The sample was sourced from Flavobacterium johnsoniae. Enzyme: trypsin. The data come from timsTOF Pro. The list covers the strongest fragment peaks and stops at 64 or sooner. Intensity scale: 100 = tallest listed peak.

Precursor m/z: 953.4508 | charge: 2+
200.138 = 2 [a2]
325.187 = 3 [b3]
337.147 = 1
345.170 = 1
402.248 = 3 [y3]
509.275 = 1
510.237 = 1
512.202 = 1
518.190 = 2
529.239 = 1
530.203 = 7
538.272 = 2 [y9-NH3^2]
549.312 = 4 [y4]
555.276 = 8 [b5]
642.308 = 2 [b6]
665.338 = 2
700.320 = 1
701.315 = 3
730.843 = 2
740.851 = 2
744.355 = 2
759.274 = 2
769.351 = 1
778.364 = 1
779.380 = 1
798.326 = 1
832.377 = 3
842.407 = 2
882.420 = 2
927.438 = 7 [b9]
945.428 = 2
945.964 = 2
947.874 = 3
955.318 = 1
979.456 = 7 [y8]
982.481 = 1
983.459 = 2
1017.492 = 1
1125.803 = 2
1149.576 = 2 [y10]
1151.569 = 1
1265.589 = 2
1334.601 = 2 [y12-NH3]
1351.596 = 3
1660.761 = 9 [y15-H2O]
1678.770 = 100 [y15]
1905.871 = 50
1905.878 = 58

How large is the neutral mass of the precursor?
The neutral mass is 1904.887 Da, from (m/z − 1.00728) × 2.

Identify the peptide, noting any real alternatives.
NIPTESDGLSNNDFINR (99%)

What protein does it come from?
AAA ATPase (Fjoh_4877, A5FA88), residues 185 to 201.